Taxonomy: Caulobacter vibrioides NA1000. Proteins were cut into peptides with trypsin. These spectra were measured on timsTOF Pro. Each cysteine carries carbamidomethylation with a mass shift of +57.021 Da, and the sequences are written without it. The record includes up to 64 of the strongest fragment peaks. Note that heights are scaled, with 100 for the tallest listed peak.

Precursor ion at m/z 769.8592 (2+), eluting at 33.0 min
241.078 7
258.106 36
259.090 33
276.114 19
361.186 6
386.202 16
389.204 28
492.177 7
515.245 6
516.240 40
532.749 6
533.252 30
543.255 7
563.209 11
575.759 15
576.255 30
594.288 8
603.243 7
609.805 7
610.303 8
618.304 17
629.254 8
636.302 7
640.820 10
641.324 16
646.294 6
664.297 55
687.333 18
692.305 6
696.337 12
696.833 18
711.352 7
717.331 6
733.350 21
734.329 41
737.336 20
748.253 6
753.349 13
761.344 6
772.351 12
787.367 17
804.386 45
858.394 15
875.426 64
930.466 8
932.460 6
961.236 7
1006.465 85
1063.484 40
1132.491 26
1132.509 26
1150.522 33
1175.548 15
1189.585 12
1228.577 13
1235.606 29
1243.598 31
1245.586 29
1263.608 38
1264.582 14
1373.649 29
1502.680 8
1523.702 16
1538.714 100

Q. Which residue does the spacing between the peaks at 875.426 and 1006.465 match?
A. Between the peaks lies a gap of 131.039, matching methionine (M), for which the residue mass is 131.040.

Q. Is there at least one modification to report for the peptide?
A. Nope.

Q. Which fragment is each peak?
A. {"y2 +QE": 276.114, "y3 +L": 389.204, "y5 +GS": 533.252, "y6 +M": 664.297, "b6": 733.350, "b7 +A": 804.386, "b8 +A": 875.426, "b9 +M": 1006.465, "b10 +G": 1063.484, "b11 +S": 1150.522, "b11^2": 575.759, "b12 +L": 1263.608, "b13^2 +Q": 696.337, "y2-H2O": 258.106, "y2-NH3": 259.090, "y5-H2O": 515.245, "y5-NH3": 516.240, "y6-H2O": 646.294, "y7-H2O": 717.331, "b7-NH3": 787.367, "b8-NH3": 858.394, "b11-H2O": 1132.509, "b12-H2O": 1245.586, "b13-H2O": 1373.649, "b13-H2O^2": 687.333, "a12": 1235.606, "precursor-NH3^2": 761.344, "precursor": 1538.714, "int GSLQ": 386.202, "b13^2 isotope": 696.833}

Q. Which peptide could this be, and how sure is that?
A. LKDDFNAAMGSLQE
P(correct): 0.99

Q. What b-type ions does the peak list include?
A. b6, b7, b8, b9, b10, b11, b12 and b13.

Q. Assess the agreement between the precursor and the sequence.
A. The m/z calculates to 769.8614, so the error is -2.9 ppm.

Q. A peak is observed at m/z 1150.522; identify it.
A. The ion at m/z 1150.522 is b11, corresponding to the first 11 residues (LKDDFNAAMGS), charge 1+.

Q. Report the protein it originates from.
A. Chemoreceptor McpA (mcpA, Q00986), residues 333 to 346.